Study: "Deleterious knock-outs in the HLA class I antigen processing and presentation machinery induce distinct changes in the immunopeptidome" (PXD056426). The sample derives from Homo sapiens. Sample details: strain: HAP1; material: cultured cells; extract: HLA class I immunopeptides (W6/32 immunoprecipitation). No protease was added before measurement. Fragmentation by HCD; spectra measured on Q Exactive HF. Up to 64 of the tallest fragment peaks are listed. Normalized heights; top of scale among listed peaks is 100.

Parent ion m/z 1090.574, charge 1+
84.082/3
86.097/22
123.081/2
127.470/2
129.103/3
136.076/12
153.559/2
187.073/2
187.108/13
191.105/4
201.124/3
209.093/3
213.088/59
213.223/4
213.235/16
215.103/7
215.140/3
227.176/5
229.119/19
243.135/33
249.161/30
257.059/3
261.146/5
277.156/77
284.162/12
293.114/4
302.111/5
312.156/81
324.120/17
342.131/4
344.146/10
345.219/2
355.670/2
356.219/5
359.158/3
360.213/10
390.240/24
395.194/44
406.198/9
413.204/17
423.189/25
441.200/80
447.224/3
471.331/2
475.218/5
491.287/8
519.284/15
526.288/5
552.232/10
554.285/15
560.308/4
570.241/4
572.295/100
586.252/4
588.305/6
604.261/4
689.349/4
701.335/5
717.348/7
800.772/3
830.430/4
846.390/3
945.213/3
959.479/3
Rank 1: YLIEPDVEL (very high)
Modified residues: none; Molecular formula: C51H79N9O17; Calculated mass: 1089.5594 Da; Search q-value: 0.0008; From protein: Armadillo repeat-containing protein 8 (ARMC8, Q8IUR7); Observed mass: 1089.567 Da; Order not fixed by the main ion series: Y1-L2, P5-D6
Explained peaks:
261.146: y2
360.213: y3
572.295: y5
701.335: y6
277.156: b2
390.240: b3
519.284: b4
830.430: b7
959.479: b8
243.135: y2-18
554.285: y5-18
249.161: a2
491.287: a4
312.156: PDV internal
324.120: EPD-18 internal
342.131: EPD internal
344.146: DVE internal
356.219: LIE internal
441.200: EPDV internal
86.097: L/I immonium
136.076: Y immonium